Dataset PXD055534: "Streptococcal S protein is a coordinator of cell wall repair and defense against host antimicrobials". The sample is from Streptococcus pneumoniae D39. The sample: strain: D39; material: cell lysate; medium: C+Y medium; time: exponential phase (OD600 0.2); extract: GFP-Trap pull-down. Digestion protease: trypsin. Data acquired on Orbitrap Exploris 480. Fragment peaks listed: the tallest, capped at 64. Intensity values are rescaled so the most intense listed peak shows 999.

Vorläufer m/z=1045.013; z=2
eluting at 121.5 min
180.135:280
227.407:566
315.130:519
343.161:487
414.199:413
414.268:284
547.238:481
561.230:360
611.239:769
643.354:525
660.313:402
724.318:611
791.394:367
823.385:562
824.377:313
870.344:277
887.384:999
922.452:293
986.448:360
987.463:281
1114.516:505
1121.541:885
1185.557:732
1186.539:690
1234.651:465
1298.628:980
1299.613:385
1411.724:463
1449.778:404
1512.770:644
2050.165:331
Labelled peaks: 315.130 is internal-DQA, 343.161 is b3, 414.199 is b4, 547.238 is y5-CH4SO, 611.239 is y5, 724.318 is y6, 791.394 is b7, 823.385 is y7-CH4SO, 870.344 is y7-NH3, 887.384 is y7, 922.452 is y8-CH4SO, 986.448 is y8, 1114.516 is y9, 1185.557 is y10, 1298.628 is y11, 1411.724 is y12, 1512.770 is y13
Best candidate: VDQAYTLLAQVYIM[+15.9949]DDSK
Reliability: 0.99
Alternatives: none in contention
Modifications: oxidation on M14; Monoisotopic mass: 2088.0085 Da; Share of listed intensity explained: 61%; Bonds covered: 11 of 17; Protein: Elongation factor Ts (tsf, Q04HW4); Location: 283-300; Taxon: Streptococcus pneumoniae; Measured neutral mass: 2088.011 Da